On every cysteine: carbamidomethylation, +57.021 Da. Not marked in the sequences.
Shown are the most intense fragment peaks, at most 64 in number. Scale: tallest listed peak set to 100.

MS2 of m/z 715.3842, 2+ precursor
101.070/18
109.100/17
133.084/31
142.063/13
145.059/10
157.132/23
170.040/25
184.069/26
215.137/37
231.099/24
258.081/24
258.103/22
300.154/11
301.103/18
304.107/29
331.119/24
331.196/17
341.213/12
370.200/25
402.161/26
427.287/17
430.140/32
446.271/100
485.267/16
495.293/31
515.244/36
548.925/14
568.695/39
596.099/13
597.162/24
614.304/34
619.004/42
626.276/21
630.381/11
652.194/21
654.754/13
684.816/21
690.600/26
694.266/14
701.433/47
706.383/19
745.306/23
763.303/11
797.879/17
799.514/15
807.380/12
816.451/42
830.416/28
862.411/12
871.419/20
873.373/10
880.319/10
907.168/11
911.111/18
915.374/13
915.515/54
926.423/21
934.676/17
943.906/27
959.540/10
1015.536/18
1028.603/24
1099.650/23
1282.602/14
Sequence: [Carbamyl]-TGEAIVDAALSALR - 0.90
Modified residues: carbamylation on the N-terminus
Error: -2.4 ppm
Share of listed intensity explained: 34%
Residues the ladder does not order: G2-E3, S11-R14
Assigned peaks:
b1: 145.06
b2-18: 184.07
b3: 331.12
b4: 402.16
y4: 446.27
b5: 515.24
b6: 614.30
y6: 630.38
y7: 701.43
parent-18(2+): 706.38
y8: 816.45
b9: 871.42
y9: 915.52
y10: 1028.60
y11: 1099.65

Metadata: Origin (species): Homo sapiens. The peptides come from proteins digested with trypsin. Instrument | 6550 iFunnel Q-TOF LC/MS.